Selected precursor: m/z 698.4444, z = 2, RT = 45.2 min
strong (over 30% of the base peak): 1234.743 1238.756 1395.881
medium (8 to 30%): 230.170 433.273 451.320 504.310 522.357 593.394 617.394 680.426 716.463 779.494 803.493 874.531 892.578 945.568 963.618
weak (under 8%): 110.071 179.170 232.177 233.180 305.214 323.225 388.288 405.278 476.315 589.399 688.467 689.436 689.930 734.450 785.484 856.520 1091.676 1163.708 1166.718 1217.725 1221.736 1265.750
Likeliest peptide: [+304.2071]-QAIVSAAK[+304.2071] - 99%
Molecular formula: C50[13C]14H112N12[15N]4O17; Calculated monoisotopic mass: 1394.8742 Da; Precursor error: +0.0 ppm; Intensity explained: 68%; Cleavages seen: 7 of 7; Observed mass: 1394.874 Da
Matched peaks:
y1: 451.32
y2: 522.36
y3: 593.39
y4: 680.43
y5: 779.49
y6: 892.58
y7: 963.62
b1: 433.27
b2: 504.31
b3: 617.39
b4: 716.46
b5: 803.49
b6: 874.53
b7: 945.57
b5-H2O: 785.48
b6-H2O: 856.52
a1: 405.28
a2: 476.32
a3: 589.40
a4: 688.47
prec-H2O++: 689.44
prec-NH3++: 689.93
prec: 1395.88
intact tag: 305.21

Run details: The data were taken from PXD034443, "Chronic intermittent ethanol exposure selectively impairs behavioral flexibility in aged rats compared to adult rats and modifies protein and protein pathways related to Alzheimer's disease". The sample analysed here came from Rattus norvegicus. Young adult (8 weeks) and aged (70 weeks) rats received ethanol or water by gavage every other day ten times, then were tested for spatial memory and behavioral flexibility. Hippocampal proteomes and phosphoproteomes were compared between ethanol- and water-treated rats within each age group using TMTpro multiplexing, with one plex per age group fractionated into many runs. Conditions of this sample: material: hippocampus; time: aged (70 weeks old at start); tmt mix: ethanol gavage and water gavage rats; fraction: 11. The proteins underwent trypsin digestion. The experiment used Q Exactive HF as its mass spectrometer.